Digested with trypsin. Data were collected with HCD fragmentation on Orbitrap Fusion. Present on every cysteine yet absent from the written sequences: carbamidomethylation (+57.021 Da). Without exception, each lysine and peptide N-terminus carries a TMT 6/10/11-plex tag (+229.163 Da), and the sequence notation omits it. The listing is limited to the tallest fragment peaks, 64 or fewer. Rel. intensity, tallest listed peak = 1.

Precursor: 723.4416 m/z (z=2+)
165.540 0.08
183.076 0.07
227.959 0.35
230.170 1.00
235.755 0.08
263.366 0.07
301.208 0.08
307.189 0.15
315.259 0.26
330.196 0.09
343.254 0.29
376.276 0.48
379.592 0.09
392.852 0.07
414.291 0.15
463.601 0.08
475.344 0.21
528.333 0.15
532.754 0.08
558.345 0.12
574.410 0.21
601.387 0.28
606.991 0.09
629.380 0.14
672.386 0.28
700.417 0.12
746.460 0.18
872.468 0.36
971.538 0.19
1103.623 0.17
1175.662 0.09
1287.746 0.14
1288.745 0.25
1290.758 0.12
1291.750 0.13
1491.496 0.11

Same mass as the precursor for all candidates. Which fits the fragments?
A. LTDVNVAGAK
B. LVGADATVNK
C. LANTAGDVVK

It is C, LANTAGDVVK.

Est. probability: 99%
Annotation:
230.170	cleaved tag
376.276	y1
872.468	b7
343.254	b1
601.387	a4
315.259	a1
475.344	y2
574.410	y3
971.538	b8
746.460	y5
1103.623	y9
528.333	b3
414.291	b2
629.380	b4
700.417	b5